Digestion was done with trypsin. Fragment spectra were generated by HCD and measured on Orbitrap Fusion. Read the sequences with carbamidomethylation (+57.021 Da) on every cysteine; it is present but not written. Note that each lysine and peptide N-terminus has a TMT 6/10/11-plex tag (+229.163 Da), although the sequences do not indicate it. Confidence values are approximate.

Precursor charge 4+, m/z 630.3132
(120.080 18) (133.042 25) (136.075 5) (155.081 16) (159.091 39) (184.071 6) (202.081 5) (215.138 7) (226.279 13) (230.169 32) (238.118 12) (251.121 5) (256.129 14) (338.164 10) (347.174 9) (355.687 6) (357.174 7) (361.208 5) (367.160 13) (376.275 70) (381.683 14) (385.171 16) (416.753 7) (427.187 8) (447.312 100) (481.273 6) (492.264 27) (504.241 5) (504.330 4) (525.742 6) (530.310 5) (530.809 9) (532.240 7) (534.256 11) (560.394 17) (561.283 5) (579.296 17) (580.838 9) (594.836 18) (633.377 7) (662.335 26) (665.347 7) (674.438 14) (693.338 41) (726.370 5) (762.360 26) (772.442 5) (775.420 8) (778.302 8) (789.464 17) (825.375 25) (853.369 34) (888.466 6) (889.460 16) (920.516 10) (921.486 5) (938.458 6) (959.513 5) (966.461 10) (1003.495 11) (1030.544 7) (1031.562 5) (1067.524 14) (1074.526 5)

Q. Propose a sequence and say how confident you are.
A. FDSNCITPGTEFMDNLAK
Posterior probability: 99%

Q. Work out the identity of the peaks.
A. imm F at 120.080, imm C(cam) at 133.042, int. PG at 155.081, int. SN-H2O at 184.071, int. SN at 202.081, int. IT at 215.138, tag ion at 230.169, int. TPG-H2O at 238.118, int. TPG at 256.129, int. TPGT at 357.174, y1+ at 376.275, int. PGTE at 385.171, y2+ at 447.312, b2+ at 492.264, int. PGTEF at 532.240, y3+ at 560.394, b3-H2O+ at 561.283, b3+ at 579.296, a4+ at 665.347, y4+ at 674.438, b4+ at 693.338, y11++ at 726.370, y5-NH3+ at 772.442, y5+ at 789.464, a5+ at 825.375, b5+ at 853.369, a6+ at 938.458, b6+ at 966.461

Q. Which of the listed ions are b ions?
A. b2, b3, b4, b5 and b6.

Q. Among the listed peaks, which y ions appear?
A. y1, y2, y3, y4, y5 and y11.

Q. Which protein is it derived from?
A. 5'-3' exoribonuclease 2 (XRN2, Q9H0D6), residues 155 to 172.